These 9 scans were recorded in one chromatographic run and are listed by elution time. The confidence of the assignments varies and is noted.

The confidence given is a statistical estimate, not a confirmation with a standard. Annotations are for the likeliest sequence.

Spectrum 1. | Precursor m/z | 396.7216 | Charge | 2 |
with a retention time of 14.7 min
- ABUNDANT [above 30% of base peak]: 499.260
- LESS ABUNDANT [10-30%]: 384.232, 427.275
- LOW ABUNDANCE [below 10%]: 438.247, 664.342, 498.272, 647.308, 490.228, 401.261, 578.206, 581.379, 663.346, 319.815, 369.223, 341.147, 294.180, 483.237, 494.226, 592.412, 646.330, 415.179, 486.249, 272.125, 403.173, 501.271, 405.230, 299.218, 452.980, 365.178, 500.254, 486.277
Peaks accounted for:
y2 +FK: 294.180
b4: 384.232
b5 +D: 499.260
b6 +F: 646.330
a3: 299.218
internal VGD: 272.125
Assignment: RAVGDFK (fair, 70%)
Precursor neutral mass: 791.429 Da

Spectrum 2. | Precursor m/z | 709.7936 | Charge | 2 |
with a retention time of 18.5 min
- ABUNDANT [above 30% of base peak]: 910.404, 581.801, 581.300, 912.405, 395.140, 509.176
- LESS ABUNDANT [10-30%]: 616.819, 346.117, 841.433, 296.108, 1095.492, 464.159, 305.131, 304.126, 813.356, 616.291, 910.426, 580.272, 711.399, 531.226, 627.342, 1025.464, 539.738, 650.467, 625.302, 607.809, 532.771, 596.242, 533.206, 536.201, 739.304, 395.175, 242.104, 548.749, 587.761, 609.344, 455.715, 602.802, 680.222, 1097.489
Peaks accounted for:
y7: 813.356
y8 +P: 910.404
y8²⁺: 455.715
y10 +AN: 1095.492
b3 +YC[Carbamidomethyl]A: 395.140
b4 +N: 509.176
y6-NH3: 739.304
y10-NH3²⁺: 539.738
a2: 296.108
internal C[Carbamidomethyl]AN: 346.117
Assignment: YC[Carbamidomethyl]ANPGQAC[Carbamidomethyl]SYK (good, 90%)
Precursor error: -2.0 ppm | Precursor neutral mass: 1417.573 Da

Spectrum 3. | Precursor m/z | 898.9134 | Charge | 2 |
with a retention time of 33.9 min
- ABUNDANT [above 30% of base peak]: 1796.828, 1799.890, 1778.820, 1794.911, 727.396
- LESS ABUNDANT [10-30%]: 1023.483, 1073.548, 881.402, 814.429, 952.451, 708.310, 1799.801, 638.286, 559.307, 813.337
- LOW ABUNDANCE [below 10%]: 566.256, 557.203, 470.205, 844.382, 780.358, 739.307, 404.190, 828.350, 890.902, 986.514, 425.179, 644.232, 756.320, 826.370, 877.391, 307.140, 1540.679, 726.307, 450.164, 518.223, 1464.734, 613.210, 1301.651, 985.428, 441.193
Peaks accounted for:
y3 +DNR: 404.190
y5 +AY: 638.286
y7 +AA: 780.358
y8 +T: 881.402
y9 +A: 952.451
y10 +A: 1023.483
y15: 1540.679
y16-NH3²⁺: 826.370
b4-H2O: 441.193
b5-NH3: 557.203
b6-NH3: 644.232
b7-H2O: 756.320
b8-NH3: 828.350
Assignment: QQAMDSIAATAAAYDNR (good, 90%)
Precursor error: -2.0 ppm | Precursor neutral mass: 1795.812 Da

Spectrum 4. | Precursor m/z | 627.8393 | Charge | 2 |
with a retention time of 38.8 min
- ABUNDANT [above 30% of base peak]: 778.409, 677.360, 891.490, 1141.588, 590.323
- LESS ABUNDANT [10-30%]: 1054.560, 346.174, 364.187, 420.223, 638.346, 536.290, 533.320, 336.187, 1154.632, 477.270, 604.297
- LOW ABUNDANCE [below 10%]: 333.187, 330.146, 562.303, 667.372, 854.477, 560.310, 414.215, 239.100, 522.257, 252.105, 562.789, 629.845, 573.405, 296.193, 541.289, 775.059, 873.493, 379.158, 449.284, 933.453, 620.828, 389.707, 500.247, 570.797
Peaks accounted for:
y2 +WK: 333.187
y3 +S: 420.223
y5 +GL: 590.323
y6 +S: 677.360
y7 +T: 778.409
y7²⁺: 389.707
y8 +L: 891.490
y9 +Y: 1054.560
y10 +S: 1141.588
b3 +LSY: 364.187
b4 +L: 477.270
y10-NH3²⁺: 562.789
b3-H2O: 346.174
b5-H2O: 560.310
a3: 336.187
Assignment: LSYLTSGLSWK (firm, 99%)
Precursor error: -1.2 ppm | Precursor neutral mass: 1253.664 Da

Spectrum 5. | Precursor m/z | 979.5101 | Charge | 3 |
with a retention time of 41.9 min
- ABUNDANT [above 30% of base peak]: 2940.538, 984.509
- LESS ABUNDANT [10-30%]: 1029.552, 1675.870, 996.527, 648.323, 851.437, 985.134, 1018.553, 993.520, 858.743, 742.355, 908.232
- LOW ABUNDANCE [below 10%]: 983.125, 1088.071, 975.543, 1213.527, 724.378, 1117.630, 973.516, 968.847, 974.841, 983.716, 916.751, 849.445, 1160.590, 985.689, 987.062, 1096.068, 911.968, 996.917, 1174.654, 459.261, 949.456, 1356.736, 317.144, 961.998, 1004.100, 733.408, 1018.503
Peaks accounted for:
y11: 1117.630
y12 +G: 1174.654
b8: 1018.553
b13²⁺: 724.378
b15 +EV: 1675.870
p-H2O³⁺: 973.516
Assignment: YQFKPTRPFAPGGEVSGVISAVSEGVTR (tentative, 60%)
Precursor neutral mass: 2935.508 Da

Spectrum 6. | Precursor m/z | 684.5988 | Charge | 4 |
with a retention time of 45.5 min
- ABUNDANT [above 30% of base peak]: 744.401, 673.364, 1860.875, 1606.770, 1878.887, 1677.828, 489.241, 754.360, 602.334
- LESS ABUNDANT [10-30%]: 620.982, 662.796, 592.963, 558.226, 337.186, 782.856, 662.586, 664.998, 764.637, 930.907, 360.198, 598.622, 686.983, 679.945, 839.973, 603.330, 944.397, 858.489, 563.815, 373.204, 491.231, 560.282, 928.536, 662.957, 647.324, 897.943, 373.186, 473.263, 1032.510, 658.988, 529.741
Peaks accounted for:
y4: 360.198
y5 +E: 489.241
y6 +I: 602.334
y7 +A: 673.364
y7²⁺: 337.186
y8 +A: 744.401
b14²⁺: 754.360
b15 +V: 1606.770
b16 +A: 1677.828
b18 +NS: 1878.887
b18-H2O: 1860.875
Assignment: AIFSAHC[Carbamidomethyl]HNDLGLAVANSIAAIEGGAR (good, 90%)
Precursor error: +1.9 ppm | Precursor neutral mass: 2734.366 Da

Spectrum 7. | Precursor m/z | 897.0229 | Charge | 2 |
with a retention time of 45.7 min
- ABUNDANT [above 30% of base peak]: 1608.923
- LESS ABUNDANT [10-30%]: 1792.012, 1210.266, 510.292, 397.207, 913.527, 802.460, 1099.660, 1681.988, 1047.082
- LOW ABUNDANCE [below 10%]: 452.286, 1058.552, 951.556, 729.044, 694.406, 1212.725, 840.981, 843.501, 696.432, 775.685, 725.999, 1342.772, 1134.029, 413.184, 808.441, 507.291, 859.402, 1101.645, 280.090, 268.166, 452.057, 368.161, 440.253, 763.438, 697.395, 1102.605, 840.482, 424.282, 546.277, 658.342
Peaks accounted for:
y9: 913.527
y12 +LSV: 1212.725
y16: 1608.923
y17²⁺ +A: 840.482
b5: 452.286
b7 +EL: 694.406
b10 +SVA: 951.556
b8-H2O: 763.438
internal PGL: 268.166
internal PGLE: 397.207
internal PGLEL: 510.292
y17²⁺ isotope: 840.981
Assignment: LAPGLELSVAPTIGDLVK (good, 90%)
Precursor error: -1.9 ppm | Precursor neutral mass: 1792.031 Da

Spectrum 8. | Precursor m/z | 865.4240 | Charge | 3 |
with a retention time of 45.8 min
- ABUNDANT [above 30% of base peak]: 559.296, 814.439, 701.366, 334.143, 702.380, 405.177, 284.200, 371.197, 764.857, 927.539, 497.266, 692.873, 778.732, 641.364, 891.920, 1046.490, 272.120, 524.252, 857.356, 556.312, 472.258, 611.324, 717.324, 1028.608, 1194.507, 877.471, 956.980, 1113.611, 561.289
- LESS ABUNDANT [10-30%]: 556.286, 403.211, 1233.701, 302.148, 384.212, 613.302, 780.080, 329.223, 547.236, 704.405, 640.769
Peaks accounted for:
y6: 559.296
y8 +AA: 701.366
y9 +L: 814.439
y10 +L: 927.539
b4: 371.197
y7-NH3: 613.302
y15-H2O²⁺: 692.873
Assignment: SPVSTVC[Carbamidomethyl]MGMAASMGSLLLAAGAAGQR (tentative, 60%)
Precursor neutral mass: 2593.250 Da

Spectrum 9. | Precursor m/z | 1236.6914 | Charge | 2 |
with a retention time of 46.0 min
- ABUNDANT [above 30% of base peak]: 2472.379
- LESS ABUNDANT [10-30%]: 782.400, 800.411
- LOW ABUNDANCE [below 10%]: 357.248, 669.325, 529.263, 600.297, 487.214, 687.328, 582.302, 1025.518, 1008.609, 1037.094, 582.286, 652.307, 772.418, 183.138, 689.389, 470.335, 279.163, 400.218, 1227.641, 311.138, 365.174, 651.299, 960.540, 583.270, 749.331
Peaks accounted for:
y3 +PLK: 357.248
y4 +L: 470.335
b5: 529.263
b6 +A: 600.297
b7 +S: 687.328
b8 +L: 800.411
b11 +PGA: 1025.518
b6-H2O: 582.286
b6-NH3: 583.270
b7-H2O: 669.325
b8-H2O: 782.400
a8: 772.418
p: 2472.379
internal QASL: 400.218
Assignment: LSEAQASLPGAVLEVATFAFLPLK (good, 90%)
Precursor error: +0.3 ppm | Precursor neutral mass: 2471.368 Da

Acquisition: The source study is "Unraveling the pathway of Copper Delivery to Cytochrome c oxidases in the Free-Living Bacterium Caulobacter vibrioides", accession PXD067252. Sample: Caulobacter vibrioides NA1000. The sample: strain: NA1000; material: whole cells. Proteins were cut into peptides with trypsin. The measurements were made on timsTOF Pro.